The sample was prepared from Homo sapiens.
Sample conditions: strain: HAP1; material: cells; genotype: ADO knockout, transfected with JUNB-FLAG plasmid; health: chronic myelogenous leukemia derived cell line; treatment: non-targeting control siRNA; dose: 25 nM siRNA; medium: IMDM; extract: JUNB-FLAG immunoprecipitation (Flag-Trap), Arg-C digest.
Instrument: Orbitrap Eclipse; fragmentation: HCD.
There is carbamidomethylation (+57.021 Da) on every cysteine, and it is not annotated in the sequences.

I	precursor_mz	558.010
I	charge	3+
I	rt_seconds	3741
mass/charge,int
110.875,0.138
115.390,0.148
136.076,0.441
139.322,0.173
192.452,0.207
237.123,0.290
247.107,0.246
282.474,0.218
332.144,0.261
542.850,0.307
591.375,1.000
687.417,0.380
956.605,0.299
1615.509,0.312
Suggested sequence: YTLLPKGVLQITGLR - 90%
Mods: none; Intensity explained: 67%; Source protein: Immunoglobulin superfamily DCC subclass member 3 (IGDCC3, Q8IVU1); Organism: Homo sapiens; Neutral mass: 1671.008 Da; Residues whose order the peaks leave open: Y1-L4, G7-L9, Q10-R15
Peak labels: 687.417: y6 | 956.605: y9 | 542.850: y10^2+ | 591.375: y11^2+ | 247.107: b2-H2O | 237.123: a2 | 136.076: imm. Y